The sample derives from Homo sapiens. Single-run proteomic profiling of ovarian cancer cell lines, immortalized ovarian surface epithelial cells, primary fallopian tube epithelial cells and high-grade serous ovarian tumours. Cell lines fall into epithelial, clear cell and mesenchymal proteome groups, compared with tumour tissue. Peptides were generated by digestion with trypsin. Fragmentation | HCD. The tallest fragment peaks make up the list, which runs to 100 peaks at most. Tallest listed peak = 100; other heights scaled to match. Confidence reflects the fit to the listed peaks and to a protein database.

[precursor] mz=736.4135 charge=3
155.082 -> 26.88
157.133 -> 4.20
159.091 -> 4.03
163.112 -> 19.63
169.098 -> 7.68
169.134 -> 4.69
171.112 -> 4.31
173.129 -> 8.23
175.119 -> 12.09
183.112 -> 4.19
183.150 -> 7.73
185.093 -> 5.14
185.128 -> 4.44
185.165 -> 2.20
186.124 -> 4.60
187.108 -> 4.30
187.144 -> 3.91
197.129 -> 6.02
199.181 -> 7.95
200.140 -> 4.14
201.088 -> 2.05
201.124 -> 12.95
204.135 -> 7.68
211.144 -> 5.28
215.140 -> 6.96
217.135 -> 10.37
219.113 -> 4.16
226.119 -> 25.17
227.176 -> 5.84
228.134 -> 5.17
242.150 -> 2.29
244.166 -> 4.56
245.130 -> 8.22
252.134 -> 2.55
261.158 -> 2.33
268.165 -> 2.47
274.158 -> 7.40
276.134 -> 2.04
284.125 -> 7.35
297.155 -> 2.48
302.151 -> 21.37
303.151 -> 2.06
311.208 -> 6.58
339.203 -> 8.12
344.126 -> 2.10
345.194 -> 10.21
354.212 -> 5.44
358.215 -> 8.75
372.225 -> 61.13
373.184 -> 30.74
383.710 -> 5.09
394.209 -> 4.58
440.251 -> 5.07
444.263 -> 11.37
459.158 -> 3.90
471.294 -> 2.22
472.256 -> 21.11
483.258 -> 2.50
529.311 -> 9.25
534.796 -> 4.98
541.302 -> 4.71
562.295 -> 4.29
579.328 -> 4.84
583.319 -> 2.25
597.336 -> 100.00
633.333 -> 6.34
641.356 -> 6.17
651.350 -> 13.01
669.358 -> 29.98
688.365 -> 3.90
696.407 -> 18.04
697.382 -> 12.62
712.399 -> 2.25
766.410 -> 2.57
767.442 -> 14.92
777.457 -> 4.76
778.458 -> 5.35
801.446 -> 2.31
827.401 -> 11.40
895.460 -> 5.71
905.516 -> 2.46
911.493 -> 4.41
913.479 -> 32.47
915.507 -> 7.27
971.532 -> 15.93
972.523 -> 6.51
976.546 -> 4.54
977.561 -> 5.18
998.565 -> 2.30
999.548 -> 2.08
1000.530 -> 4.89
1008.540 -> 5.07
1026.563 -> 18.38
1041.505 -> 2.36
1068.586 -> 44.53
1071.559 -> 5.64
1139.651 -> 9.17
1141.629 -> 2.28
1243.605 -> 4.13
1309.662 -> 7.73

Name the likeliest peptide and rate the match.
PAGITTGAPFLLPGFAVPQPAGK
Match probability: 99%

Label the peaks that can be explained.
155.082: int. PG, 169.098: b(2), 169.134: int. VP-CO, 171.112: int. GI, 183.150: int. LP-CO, 186.124: y(2)-H2O, 187.108: y(2)-NH3, 187.144: int. IT-CO, 197.129: int. VP, 199.181: int. LL-CO, 204.135: y(2), 211.144: int. LP, 215.140: int. IT, 217.135: int. PF-CO, 219.113: int. FA, 226.119: b(3), 227.176: int. LL, 242.150: int. AGI, 245.130: int. PF, 261.158: int. FL, 268.165: int. LPG, 276.134: int. GFA, 297.155: int. QPA, 302.151: int. PGF, 311.208: a(4), 339.203: b(4), 354.212: y(4)-H2O, 358.215: int. PFL, 372.225: y(4), 394.209: int. PQPA, 440.251: b(5), 471.294: int. PFLL, 472.256: int. PGFAV, 483.258: y(5)-NH3, 534.796: y(11)^2, 541.302: b(6), 597.336: y(6), 651.350: b(8)-H2O, 669.358: b(8), 696.407: y(7), 766.410: b(9), 767.442: y(8), 895.460: b(10)-H2O, 913.479: b(10), 971.532: y(10), 998.565: a(11), 1026.563: b(11), 1068.586: y(11), 1139.651: b(12)

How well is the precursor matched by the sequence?
The error is +1.7 ppm relative to the theoretical m/z of 736.4123.